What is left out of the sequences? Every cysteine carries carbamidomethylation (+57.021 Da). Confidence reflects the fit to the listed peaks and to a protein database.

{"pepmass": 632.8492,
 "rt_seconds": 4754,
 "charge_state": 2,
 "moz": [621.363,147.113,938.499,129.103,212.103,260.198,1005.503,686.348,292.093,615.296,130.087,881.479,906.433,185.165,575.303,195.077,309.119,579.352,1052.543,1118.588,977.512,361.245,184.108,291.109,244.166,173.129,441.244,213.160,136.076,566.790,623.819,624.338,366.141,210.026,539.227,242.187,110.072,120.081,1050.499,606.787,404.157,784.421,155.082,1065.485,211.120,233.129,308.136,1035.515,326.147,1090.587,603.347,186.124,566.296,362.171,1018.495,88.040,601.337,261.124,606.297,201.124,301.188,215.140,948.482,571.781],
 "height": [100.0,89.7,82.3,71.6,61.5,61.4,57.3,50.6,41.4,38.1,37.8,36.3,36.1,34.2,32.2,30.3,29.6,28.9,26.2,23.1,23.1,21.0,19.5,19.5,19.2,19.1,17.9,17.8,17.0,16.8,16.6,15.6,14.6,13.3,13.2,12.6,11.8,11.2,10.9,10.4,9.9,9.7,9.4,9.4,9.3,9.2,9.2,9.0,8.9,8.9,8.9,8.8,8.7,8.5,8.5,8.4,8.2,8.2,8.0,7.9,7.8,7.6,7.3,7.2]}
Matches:
* RTIAQ[+0.9840]DYGVLK, 70%
Observed mass: 1263.684 Da
Explained peaks: y1+ = 147.113, y1-H2O+ = 129.103, y2+ = 260.198, b9+ = 1005.503, b6+ = 686.348, y1-NH3+ = 130.087, b8+ = 906.433, y5+ = 579.352, b10+ = 1118.588, a9+ = 977.512, Imm-Y = 136.076, p-NH3++ = 624.338, y2-H2O+ = 242.187, y10-H2O+ = 1090.587, Imm-D = 88.040

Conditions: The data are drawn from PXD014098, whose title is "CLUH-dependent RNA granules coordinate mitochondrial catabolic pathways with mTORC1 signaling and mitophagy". The sample material stems from Mus musculus. For digestion, trypsin was used. MS/MS on Q Exactive, fragmentation by HCD.